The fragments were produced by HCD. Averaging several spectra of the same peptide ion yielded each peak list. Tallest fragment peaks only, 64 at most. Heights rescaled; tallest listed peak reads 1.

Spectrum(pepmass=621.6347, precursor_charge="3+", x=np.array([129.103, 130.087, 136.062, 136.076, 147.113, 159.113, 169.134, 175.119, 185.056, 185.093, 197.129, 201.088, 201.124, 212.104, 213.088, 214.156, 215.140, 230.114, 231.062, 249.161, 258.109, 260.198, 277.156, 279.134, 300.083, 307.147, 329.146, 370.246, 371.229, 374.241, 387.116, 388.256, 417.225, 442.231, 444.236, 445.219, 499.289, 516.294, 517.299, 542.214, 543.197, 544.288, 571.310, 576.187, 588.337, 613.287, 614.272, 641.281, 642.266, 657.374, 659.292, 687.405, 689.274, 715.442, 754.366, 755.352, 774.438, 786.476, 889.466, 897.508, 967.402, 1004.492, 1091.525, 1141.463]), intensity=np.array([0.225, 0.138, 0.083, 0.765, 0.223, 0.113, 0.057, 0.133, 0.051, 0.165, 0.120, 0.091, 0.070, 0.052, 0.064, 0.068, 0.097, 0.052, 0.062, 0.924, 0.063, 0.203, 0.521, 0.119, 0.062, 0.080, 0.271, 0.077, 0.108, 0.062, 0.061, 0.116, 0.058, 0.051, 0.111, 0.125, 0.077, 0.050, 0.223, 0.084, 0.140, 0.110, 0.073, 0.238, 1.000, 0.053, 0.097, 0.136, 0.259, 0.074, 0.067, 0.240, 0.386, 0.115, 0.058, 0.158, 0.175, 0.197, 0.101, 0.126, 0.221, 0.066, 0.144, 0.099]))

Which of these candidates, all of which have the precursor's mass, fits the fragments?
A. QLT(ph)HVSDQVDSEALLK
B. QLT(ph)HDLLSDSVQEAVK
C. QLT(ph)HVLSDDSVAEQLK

C, i.e. QLT(ph)HVLSDDSVAEQLK. The b and y ion matches total 3 for A, 2 for B and 11 for C.

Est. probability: 99%
Marked peaks: y1 = 147.113 | y2 = 260.198 | y3 = 388.256 | y4 = 517.299 | y5 = 588.337 | y6 = 687.405 | y7 = 774.438 | y8 = 889.466 | y9 = 1004.492 | y10 = 1091.525 | b5 = 659.292 | y1-H2O = 129.103 | y1-NH3 = 130.087 | y3-H2O = 370.246 | y3-NH3 = 371.229 | y4-H2O = 499.289 | y5-NH3 = 571.310 | b4-H2O = 542.214 | b4-NH3 = 543.197 | b5-H2O = 641.281 | b5-NH3 = 642.266 | b6-H2O = 754.366 | b6-NH3 = 755.352 | a2 = 214.156 | AEQ internal = 329.146 | AEQL internal = 442.231